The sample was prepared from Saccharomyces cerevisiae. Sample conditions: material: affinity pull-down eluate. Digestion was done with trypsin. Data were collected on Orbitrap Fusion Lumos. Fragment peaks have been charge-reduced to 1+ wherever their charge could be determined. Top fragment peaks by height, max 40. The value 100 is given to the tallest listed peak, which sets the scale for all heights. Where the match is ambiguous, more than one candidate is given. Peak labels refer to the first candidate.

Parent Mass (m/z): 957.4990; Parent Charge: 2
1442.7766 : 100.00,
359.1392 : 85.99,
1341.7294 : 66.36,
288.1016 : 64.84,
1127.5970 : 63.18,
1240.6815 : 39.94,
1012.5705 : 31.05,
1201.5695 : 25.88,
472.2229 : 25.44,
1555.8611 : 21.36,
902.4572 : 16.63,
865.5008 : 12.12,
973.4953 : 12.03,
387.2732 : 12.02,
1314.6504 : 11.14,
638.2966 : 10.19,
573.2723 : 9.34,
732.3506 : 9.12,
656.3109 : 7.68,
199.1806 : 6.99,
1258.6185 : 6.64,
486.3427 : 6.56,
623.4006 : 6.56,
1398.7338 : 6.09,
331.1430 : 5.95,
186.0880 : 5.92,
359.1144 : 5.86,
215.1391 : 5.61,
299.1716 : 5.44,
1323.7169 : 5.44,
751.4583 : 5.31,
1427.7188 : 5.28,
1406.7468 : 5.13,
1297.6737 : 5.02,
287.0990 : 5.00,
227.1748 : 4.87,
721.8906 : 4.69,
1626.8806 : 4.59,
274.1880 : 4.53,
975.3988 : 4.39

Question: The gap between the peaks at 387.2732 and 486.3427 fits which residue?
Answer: Observed 99.0695, residue mass 99.0684, matched to valine (V).

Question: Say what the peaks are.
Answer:
y2	274.1880
y3	387.2732
y4	486.3427
y5	623.4006
y6	751.4583
y7	865.5008
y8	1012.5705
y9	1127.5970
y10	1240.6815
y11	1341.7294
y12	1442.7766
y12++	721.8906
y13	1555.8611
b2	288.1016
b3	359.1392
b4	472.2229
b5	573.2723
y11-H2O	1323.7169
b6-H2O	656.3109
a3	331.1430
internal NA	186.0880
internal LT	215.1391
internal NAL	299.1716

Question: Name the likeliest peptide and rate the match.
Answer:
- [Acetyl]-MNALTTIDFNQHVIVR (99%)

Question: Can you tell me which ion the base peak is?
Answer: m/z 1442.7766, ion y12, the last 12 residues (TTIDFNQHVIVR), charge 1+.